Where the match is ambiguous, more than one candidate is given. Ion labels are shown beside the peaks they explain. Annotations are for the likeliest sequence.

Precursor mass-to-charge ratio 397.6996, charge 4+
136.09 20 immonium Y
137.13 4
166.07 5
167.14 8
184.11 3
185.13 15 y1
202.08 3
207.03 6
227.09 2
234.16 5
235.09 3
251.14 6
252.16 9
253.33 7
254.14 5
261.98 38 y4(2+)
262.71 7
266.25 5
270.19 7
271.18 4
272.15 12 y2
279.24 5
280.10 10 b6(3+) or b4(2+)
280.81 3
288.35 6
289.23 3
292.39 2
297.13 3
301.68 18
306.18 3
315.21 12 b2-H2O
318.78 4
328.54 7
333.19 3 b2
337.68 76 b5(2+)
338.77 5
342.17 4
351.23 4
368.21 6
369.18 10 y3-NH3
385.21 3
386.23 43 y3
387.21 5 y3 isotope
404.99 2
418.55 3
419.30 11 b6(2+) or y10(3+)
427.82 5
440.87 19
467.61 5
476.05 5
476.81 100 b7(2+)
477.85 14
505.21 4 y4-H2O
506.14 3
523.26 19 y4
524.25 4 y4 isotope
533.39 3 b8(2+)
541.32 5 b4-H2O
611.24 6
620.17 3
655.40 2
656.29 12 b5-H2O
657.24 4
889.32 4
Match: R[+10.0083]R[+10.0083]PEDYDIHNSR[+10.0083]
Conf.: 99%
Calculated mass: 1586.7692 Da
Matched intensity: 63%
Cleavages seen: 7 of 11
Protein: YTH domain-containing protein 1 (YTHDC1, Q96MU7)
Position in protein: 535-546
Species: Homo sapiens
Order not shown by the fragments: P3-D5, Y6-D7

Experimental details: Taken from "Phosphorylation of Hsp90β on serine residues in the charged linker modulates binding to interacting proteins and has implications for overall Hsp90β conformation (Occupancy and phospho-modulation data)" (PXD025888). Source species: Homo sapiens. For these measurements the instrument was Orbitrap Fusion. Fragment masses are of low resolution, good to about 0.5 m/z.